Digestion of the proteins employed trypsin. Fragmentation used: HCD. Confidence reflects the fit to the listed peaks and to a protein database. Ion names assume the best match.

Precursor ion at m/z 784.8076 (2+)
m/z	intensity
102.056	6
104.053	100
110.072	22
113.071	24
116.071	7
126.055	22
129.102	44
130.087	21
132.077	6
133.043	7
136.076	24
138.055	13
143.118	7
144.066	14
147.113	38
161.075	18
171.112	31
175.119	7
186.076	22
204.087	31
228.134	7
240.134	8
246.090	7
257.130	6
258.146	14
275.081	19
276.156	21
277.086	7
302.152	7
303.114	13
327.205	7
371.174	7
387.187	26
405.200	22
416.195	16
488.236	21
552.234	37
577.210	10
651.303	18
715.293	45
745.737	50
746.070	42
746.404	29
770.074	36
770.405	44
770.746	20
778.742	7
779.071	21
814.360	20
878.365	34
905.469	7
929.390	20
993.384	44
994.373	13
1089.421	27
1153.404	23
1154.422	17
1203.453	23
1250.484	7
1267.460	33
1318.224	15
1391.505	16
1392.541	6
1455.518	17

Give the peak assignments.
147.113  y(1)+ +K
276.156  y(2)+ +E
405.200  y(3)+ +E
552.234  y(4)+ +M[+15.9949]
715.293  y(5)+ +Y
878.365  y(6)+ +Y
993.384  y(7)+ +D
1153.404  y(8)+ +C[+57.0215]
577.210  y(8)++
1267.460  y(9)+ +N
1455.518  y(11)+ +GM
171.112  b(2)+ +IG
302.152  b(3)+ +M
416.195  b(4)+ +N
129.102  y(1)-H2O+
130.087  y(1)-NH3+
258.146  y(2)-H2O+
387.187  y(3)-H2O+
488.236  y(4)-CH4SO+
814.360  y(6)-CH4SO+
929.390  y(7)-CH4SO+
1089.421  y(8)-CH4SO+
1203.453  y(9)-CH4SO+
143.118  a(2)+
246.090  int(MN)
275.081  int(NC[+57.0215])
277.086  int(M[+15.9949]E)
303.114  int(GMN)
102.056  immonium E
104.053  immonium M
133.043  immonium C(cam)
136.076  immonium Y

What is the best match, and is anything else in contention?
1) IGMNC[+57.0215]DYYM[+15.9949]EEK (0.99)

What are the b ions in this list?
b2, b3 and b4.

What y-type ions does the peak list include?
y1, y2, y3, y4, y5, y6, y7, y8, y9 and y11.

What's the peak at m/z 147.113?
Assignment for m/z 147.113: y(1)+, i.e. the last residue (K), charge 1+.

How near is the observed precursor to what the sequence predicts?
m/z calculated: 784.8069. Resulting error: +0.9 ppm.